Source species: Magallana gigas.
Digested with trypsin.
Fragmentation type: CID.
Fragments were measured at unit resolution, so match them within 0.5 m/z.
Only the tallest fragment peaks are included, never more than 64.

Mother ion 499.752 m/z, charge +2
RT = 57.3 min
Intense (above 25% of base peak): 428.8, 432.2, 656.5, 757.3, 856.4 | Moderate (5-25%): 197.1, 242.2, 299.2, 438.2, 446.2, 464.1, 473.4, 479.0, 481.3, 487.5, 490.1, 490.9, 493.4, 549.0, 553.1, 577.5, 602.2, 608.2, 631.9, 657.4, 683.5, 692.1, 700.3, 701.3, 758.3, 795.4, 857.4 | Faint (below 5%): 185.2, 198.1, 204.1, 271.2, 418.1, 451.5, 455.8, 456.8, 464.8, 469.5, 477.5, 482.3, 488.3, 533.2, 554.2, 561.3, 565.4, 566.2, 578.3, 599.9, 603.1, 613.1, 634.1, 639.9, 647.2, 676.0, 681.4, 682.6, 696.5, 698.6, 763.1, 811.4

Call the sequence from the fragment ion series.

Precursor: m/z 499.752; charge: 2+; neutral mass: 997.489 Da.

Reading the y ions from the C-terminus, with water plus a proton (19.018) as the start:
y2 204.1: +185.1 = maybe A + N, or G + K/Q; order not shown
y4 438.2: +234.1 = maybe A + Y, or F + S, or H + P, or M(+15.99) + S; order not shown
y5 553.1: +114.9 = D
y6 700.3: +147.2 = F
y7 757.3: +57.0 = G
y8 856.4: +99.1 = V
Subtracting the last y ion from MH+: 142.1 = tentatively A + A

In the b series, reading runs from the N-terminus and begins at a proton (1.007):
b 242.2: +241.2 = maybe K/Q + L/I; order not shown
b 299.2: +57.0 = G
b 446.2: +147.0 = F
b 561.3: +115.1 = D
b 795.4: +234.1 = maybe A + Y, or F + S, or H + P, or M(+15.99) + S; order not shown
Whole peptide (MH+, less water) minus the last b ion: 185.1 = maybe A + N, or G + K/Q; order not shown

Result: [142.1 Da]VGFD[234.1 Da][185.1 Da], incomplete where a mass is shown.

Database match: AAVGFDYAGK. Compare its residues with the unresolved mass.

- AA: calculated 142.074, observed 142.1
- YA: calculated 234.100, observed 234.1
- GK: calculated 185.116, observed 185.1
Its calculated mass is 997.487 Da, and the precursor gives 997.489.

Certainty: firm, 99%
Identified fragments: {"428.8": "y8^2", "757.3": "y7", "856.4": "y8", "700.3": "y6", "490.9": "parent-H2O^2", "758.3": "y7+i", "242.2": "b3", "553.1": "y5", "857.4": "y8+i", "446.2": "b5", "299.2": "b4", "701.3": "y6+i", "795.4": "b8", "438.2": "y4", "204.1": "y2", "554.2": "y5+i", "561.3": "b6", "271.2": "a4"}